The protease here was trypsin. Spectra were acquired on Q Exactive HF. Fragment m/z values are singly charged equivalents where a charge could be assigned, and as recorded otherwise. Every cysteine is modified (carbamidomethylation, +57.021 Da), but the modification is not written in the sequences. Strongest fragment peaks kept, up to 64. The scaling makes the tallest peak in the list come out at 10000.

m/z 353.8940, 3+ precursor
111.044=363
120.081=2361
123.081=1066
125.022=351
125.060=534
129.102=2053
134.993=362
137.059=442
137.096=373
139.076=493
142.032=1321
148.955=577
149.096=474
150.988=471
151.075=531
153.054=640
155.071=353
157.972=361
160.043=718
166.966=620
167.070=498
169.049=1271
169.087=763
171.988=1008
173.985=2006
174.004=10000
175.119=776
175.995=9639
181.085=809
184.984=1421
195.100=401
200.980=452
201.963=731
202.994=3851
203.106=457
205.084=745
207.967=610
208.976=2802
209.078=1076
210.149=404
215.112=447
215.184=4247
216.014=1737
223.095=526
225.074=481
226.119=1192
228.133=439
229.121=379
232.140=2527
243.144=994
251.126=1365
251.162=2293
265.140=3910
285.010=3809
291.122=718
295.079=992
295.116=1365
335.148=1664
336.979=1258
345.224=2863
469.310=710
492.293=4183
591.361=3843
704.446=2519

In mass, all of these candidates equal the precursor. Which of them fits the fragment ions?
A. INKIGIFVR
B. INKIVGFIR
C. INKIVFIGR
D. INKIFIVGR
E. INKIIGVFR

(C)
For the b and y ions, the match counts are 5 for A, 6 for B, 8 for C, 6 for D and 5 for E.

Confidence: 0.99
Peak assignments: y4 = 492.293, y5 = 591.361, y3 = 345.224, y2 = 232.140, y6 = 704.446, imm F = 120.081, y1 = 175.119, b4 = 469.310, y2-NH3 = 215.112, b2 = 228.133